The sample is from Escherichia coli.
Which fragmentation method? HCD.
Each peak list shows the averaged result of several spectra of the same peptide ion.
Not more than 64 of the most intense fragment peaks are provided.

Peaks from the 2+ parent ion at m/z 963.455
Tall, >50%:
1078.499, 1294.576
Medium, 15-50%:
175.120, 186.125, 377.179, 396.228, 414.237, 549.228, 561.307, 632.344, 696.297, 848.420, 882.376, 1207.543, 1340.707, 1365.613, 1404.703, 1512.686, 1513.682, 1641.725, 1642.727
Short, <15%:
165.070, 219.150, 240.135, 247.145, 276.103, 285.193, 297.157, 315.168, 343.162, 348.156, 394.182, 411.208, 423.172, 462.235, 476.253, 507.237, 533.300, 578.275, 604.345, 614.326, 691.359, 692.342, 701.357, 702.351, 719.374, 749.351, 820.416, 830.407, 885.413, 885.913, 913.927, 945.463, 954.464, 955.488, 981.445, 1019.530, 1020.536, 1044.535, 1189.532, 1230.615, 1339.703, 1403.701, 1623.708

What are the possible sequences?
1. VGKEFASEPVWFGDSDR	99%

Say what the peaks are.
{"175.12": "y1", "377.18": "y3", "549.23": "y5", "696.30": "y6", "882.38": "y7", "981.45": "y8", "1078.50": "y9", "1207.54": "y10", "1294.58": "y11", "1365.61": "y12", "1512.69": "y13", "1641.73": "y14", "885.41": "y15(2+)", "913.93": "y16(2+)", "285.19": "b3", "414.24": "b4", "561.31": "b5", "632.34": "b6", "719.37": "b7", "848.42": "b8", "945.46": "b9", "1044.54": "b10", "1230.62": "b11", "1189.53": "y10-H2O", "1623.71": "y14-H2O", "396.23": "b4-H2O", "614.33": "b6-H2O", "702.35": "b7-NH3", "830.41": "b8-H2O", "604.35": "a6", "820.42": "a8", "186.13": "int GK", "297.16": "int GKE-H2O", "315.17": "int GKE", "348.16": "int EFA", "462.24": "int GKEF", "476.25": "int KEFA", "885.91": "y15(2+) 13C", "1513.68": "y13 13C", "1642.73": "y14 13C"}

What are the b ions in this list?
b3, b4, b5, b6, b7, b8, b9, b10 and b11.